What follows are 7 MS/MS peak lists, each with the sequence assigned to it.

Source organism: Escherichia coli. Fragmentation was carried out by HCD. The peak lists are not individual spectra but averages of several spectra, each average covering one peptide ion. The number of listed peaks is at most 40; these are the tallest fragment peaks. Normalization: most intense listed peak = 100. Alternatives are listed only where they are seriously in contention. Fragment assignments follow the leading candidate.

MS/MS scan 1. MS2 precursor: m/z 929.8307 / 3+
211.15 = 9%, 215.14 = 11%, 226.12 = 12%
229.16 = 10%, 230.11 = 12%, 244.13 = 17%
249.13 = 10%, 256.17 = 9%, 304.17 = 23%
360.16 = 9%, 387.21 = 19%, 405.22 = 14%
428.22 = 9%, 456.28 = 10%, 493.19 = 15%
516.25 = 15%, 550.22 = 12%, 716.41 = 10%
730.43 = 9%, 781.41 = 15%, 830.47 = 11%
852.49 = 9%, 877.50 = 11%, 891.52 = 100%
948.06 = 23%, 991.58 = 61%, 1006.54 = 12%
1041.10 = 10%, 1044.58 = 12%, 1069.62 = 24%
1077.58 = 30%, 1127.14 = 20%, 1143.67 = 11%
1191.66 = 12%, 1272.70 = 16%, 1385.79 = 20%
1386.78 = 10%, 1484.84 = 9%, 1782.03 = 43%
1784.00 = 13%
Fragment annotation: 891.52 y16(2+) | 991.58 y18(2+) | 1782.03 y16 | 1069.62 y20(2+) | 948.06 y17(2+) | 1127.14 y21(2+) | 1385.79 y12 | 244.13 int GVS | 1272.70 y11 | 1044.58 y9 | 226.12 int GVS-18 | 230.11 int TQ | 1143.67 y10 | 1386.78 y12 iso1 | 1041.10 y19(2+) | 249.13 int FT | 229.16 y2-17 | 1484.84 y13 | 211.15 int IP
Plausible peptides:
- IFTE[+43.9898]DGVSIPVTVIEVEANRVTQVK, confident, 99%
Monoisotopic mass: 2786.4702 Da

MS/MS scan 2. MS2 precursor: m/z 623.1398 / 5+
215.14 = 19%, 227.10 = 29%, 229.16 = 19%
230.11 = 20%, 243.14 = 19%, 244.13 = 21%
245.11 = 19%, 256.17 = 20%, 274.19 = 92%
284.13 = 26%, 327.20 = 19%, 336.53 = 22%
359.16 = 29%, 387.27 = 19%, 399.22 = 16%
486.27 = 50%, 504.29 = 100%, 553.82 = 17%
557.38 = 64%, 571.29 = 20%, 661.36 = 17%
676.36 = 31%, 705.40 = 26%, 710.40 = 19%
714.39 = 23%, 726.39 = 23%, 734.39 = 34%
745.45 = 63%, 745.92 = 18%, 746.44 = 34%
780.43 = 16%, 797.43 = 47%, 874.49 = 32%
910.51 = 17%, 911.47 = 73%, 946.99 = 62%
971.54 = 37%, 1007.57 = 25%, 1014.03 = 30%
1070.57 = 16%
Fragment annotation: 504.29 y9(2+) | 274.19 y2 | 911.47 b17(2+) | 946.99 b18(2+) | 797.43 y7 | 1007.57 y9 | 726.39 y6 | 336.53 y9(3+) | 256.17 b2 | 710.40 b13(2+) | 327.20 b3 | 745.92 b14(2+) | 910.51 y8 | 553.82 b10(2+) | 399.22 y7(2+)
Plausible peptides:
- [+43.0058]-VLALAALHHHVDVASEDALVPLASHLDVR, fairly confident, 90%
Monoisotopic mass: 3110.6625 Da

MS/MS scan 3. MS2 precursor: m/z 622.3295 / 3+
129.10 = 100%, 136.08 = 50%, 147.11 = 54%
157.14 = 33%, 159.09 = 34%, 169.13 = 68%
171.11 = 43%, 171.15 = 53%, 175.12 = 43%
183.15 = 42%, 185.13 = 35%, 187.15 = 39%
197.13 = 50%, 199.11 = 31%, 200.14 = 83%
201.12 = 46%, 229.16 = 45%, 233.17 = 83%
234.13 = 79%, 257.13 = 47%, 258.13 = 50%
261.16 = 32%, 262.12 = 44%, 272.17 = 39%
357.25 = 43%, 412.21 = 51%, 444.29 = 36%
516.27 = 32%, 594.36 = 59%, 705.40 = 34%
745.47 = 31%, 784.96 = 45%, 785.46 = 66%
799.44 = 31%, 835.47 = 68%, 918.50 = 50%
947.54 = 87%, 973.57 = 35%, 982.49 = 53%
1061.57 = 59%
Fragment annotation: 129.10 y1-18 | 947.54 y8 | 234.13 a2 | 1061.57 y9 | 147.11 y1 | 262.12 b2
Plausible peptides:
- NFNLAMINPIFTRGEK, fairly confident, 90%
Monoisotopic mass: 1863.9665 Da

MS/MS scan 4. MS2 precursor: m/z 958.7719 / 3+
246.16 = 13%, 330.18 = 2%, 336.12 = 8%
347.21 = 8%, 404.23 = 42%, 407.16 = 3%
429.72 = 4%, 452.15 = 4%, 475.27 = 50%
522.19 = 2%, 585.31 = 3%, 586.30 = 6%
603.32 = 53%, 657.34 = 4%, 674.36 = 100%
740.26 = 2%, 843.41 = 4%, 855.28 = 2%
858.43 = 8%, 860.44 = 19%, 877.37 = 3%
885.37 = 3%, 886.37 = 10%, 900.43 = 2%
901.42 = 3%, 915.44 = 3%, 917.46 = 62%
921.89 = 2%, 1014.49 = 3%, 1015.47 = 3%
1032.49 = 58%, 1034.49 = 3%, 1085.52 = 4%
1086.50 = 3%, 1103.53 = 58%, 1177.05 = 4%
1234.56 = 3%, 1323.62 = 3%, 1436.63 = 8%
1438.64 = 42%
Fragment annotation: 674.36 y7 | 917.46 y9 | 1103.53 y11 | 1032.49 y10 | 603.32 y6 | 475.27 y5 | 1438.64 y14 | 404.23 y4 | 860.44 y8 | 246.16 y2 | 336.12 int DGY | 347.21 y3 | 586.30 y6-17 | 657.34 y7-17 | 1085.52 y11-18 | 843.41 y8-17 | 1323.62 y13 | 585.31 y6-18 | 407.16 int DGYA | 1086.50 y11-17 | 1015.47 y10-17 | 1014.49 y10-18 | 900.43 y9-17 | 330.18 y3-17
Plausible peptides:
- [+226.0776]-HADNTLTFGPRDGYADGWAQAGTAR, confident, 99%
Monoisotopic mass: 2873.2940 Da

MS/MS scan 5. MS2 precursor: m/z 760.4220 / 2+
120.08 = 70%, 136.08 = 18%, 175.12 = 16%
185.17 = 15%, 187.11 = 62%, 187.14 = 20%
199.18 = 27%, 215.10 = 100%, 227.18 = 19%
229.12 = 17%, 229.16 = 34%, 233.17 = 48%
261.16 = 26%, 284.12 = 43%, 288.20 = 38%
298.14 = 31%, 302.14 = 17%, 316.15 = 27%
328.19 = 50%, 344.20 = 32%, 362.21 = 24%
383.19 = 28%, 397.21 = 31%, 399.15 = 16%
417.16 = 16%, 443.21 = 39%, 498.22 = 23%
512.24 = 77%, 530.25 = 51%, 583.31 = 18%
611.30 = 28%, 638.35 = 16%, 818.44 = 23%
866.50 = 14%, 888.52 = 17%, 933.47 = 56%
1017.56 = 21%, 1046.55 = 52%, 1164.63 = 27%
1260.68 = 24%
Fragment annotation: 120.08 imm. F | 1164.63 y10 | 199.18 a2 | 1017.56 y9 | 227.18 b2 | 888.52 y8 | 175.12 y1
Plausible peptides:
- LLQ[+0.9840]FEETLTVVAR, fairly confident, 90%
Monoisotopic mass: 1518.8294 Da

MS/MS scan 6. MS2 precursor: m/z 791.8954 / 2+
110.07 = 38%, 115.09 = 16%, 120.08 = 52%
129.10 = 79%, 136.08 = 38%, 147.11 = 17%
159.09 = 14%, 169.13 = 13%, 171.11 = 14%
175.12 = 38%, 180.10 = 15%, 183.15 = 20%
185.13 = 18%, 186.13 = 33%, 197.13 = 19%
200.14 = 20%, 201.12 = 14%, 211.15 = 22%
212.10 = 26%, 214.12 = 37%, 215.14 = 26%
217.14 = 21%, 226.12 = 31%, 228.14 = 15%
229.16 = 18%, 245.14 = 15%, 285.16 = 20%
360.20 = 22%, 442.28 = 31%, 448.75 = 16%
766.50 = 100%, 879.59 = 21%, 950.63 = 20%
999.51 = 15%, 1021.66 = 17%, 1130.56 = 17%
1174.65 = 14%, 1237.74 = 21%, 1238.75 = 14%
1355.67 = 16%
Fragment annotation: 120.08 imm. F | 175.12 y1 | 136.08 imm. Y | 200.14 a2 | 1130.56 y9 | 1355.67 y11 | 228.14 b2 | 999.51 y8 | 159.09 imm. W
Plausible peptides:
- NIPQMSAFWYAVR, fairly confident, 90%
Monoisotopic mass: 1581.7762 Da

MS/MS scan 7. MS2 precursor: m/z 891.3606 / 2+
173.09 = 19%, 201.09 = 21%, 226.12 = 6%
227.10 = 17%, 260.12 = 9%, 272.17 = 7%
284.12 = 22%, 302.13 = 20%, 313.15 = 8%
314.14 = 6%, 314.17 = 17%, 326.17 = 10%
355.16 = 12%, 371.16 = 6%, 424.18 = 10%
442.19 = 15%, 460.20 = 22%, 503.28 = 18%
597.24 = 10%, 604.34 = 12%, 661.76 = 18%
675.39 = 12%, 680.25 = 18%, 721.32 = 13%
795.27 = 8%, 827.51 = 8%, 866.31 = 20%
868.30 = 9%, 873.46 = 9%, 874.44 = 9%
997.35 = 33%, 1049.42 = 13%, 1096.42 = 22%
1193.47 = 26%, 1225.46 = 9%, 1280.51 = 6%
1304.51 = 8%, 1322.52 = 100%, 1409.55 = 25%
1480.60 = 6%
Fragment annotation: 1322.52 y9 | 997.35 y6 | 1409.55 y10 | 284.12 b3-18 | 460.20 b5 | 1096.42 y7 | 201.09 b2 | 302.13 b3 | 866.31 y5 | 173.09 a2 | 680.25 y3 | 661.76 y9(2+) | 227.10 int PE | 442.19 b5-18 | 355.16 b4-18 | 326.17 int PEV | 260.12 int TAS | 1225.46 y8 | 795.27 y4 | 1304.51 y9-18 | 272.17 y2 | 314.14 int SPE
Plausible peptides:
- AETASPEVMADC[+305.0682]PR, confident, 99%
Monoisotopic mass: 1780.7066 Da